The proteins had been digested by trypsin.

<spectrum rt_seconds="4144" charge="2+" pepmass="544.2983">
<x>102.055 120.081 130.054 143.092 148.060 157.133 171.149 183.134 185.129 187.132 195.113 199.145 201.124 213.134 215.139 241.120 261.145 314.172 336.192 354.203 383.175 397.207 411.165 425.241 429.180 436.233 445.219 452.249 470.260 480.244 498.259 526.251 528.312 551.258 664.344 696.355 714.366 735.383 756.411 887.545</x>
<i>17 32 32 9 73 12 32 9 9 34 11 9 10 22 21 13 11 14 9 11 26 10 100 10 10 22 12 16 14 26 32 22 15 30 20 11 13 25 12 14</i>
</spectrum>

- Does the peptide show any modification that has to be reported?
  Nope.

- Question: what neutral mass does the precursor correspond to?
  Result 1086.582 Da; calc: (m/z − 1.00728) × 2.

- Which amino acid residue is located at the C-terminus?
  The residue is glutamate (E).

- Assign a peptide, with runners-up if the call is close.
  TLLEAIDAIE (0.99)

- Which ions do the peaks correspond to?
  {"y1 +E": 148.060, "y2 +I": 261.145, "b2 +TL": 215.139, "b7": 756.411, "y3-H2O": 314.172, "imm E": 102.055}

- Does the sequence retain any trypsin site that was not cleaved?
  Missed sites: 0.

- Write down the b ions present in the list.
  b2 and b7.

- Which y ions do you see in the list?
  y1 and y2.

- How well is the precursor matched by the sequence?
  Error +1.1 ppm vs. calculated m/z 544.2977.